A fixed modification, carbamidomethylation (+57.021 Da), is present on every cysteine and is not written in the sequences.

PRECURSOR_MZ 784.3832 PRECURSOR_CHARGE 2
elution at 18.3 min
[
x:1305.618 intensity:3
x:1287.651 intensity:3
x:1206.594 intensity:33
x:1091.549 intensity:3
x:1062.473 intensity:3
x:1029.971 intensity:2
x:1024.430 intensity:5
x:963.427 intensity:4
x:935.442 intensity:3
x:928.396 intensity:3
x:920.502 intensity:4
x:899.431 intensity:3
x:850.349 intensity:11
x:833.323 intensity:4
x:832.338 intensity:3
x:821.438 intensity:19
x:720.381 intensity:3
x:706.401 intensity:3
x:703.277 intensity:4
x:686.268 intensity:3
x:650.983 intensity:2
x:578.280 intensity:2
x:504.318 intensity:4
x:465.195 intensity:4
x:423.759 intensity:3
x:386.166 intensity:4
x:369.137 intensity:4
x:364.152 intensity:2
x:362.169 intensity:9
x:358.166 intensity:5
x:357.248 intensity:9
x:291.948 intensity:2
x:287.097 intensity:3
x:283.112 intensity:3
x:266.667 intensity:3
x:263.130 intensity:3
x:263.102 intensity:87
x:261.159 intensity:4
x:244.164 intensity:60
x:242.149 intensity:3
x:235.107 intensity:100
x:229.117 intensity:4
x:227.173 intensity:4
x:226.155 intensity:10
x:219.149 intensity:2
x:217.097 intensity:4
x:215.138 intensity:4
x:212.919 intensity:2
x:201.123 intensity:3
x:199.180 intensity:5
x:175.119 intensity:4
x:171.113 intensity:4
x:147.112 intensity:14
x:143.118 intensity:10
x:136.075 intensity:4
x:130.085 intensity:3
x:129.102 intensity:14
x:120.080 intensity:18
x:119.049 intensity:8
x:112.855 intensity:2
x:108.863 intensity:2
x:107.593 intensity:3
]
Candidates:
- DFVDGNVTTDFIPK [0.99]
Elemental formula: C71H106N16O24; Organism: Dictyostelium discoideum; Observed mass: 1566.752 Da
Labelled peaks: 120.080 immonium F | 129.102 y1-H2O | 130.085 y1-NH3 | 147.112 y1 | 201.123 internal VT | 226.155 y2-H2O | 235.107 a2 | 244.164 y2 | 261.159 internal FI | 263.102 b2 | 287.097 internal DGN | 357.248 y3 | 362.169 b3 | 386.166 internal VDGN | 465.195 internal TTDF | 504.318 y4 | 821.438 y7 | 920.502 y8 | 1206.594 y11 | 1287.651 y12-H2O

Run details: The study's record names Dictyostelium discoideum and Salmonella enterica subsp. enterica serovar Typhimurium str. 14028S. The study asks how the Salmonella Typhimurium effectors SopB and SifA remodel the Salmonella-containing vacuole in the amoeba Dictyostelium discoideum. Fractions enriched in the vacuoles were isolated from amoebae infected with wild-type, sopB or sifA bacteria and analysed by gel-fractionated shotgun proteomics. Conditions of this sample: fraction: gel slice 4. The proteins were cleaved with trypsin. Setup: Q Exactive, HCD.